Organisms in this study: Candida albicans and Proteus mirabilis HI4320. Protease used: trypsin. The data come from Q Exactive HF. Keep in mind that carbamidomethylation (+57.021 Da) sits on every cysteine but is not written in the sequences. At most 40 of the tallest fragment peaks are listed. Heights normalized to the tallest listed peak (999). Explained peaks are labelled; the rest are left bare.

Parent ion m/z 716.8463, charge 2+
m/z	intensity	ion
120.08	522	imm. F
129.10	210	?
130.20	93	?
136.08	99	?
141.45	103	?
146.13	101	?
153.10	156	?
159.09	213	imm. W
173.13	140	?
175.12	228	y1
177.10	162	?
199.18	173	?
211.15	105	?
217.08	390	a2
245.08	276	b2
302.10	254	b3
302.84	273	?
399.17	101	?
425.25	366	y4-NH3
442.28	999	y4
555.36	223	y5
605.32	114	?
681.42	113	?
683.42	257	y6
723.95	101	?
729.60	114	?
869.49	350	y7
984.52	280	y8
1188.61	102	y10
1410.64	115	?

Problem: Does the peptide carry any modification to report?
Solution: No, none.

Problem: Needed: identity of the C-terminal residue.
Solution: Arginine, symbol R.

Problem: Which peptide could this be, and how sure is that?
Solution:
1) DEGFDWQIPGIR (99%)